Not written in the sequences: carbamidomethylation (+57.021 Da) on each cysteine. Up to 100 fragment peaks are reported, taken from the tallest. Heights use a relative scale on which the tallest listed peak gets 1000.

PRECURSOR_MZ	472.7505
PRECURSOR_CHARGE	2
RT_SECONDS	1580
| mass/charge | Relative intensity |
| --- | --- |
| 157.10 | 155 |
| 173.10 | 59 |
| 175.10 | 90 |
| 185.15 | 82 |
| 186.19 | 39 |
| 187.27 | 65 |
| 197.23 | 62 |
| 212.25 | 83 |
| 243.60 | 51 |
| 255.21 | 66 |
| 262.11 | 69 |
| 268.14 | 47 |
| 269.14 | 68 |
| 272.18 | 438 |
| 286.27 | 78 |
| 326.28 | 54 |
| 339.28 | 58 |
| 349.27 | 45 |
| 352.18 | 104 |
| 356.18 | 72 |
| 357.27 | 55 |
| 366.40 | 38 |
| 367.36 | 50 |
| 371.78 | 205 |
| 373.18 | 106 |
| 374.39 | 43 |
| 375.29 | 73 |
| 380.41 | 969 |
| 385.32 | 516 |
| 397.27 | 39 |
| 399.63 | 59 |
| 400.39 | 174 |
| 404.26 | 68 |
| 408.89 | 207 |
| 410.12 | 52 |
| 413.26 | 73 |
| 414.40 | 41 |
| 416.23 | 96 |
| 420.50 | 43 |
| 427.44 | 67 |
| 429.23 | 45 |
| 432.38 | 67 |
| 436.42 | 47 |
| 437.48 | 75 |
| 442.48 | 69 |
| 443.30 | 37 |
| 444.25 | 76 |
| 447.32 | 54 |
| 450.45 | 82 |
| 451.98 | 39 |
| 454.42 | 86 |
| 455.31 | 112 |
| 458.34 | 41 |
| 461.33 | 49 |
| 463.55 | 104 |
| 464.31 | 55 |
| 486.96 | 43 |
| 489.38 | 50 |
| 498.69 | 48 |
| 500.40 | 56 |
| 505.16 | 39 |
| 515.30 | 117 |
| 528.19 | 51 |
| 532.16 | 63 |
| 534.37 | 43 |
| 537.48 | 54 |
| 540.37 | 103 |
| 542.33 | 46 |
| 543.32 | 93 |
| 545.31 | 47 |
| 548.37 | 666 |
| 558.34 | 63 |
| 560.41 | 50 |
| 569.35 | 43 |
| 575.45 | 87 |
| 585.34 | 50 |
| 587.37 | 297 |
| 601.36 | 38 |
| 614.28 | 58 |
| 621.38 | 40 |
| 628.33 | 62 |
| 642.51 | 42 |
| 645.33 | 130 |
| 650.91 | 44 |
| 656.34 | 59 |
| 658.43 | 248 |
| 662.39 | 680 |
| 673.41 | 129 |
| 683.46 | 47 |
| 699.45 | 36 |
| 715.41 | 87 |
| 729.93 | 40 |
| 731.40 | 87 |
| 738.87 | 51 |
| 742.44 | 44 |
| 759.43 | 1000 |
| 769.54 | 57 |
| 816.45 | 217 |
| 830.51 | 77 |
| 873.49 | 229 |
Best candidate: AGGPNYLPR
Confidence: confident
Modifications: none | Chemical formula: C42H65N13O12 | Calculated monoisotopic mass: 943.4876 Da | Precursor error: -1.2 ppm | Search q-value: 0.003 | Measured neutral mass: 943.486 Da
Matched peaks:
y6 759.43
y6²⁺ 380.41
y5 662.39
y4 548.37
y3 385.32
y2 272.18
y8 873.49
y7 816.45
y7²⁺ 408.89
y1-H2O 157.10
y5-NH3 or a7 645.33
b7 673.41
b6-NH3 543.32
y1 175.10
b7-NH3 656.34
b6-H2O 542.33
b5 397.27

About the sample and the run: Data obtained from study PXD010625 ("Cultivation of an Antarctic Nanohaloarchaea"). Experimental condition: run type: fraction series; organism: Candidatus Nanohaloarchaeum antarcticus with Halorubrum lacusprofundi (enrichment co-culture); material: cells (whole cell protein extract); extract: SDS-PAGE gel slice, in-gel trypsin digest; fraction: gel slice 95-175 kDa. The digesting enzyme was trypsin. Instrument | Orbitrap Fusion Lumos. Fragment m/z values are accurate only to about 0.5.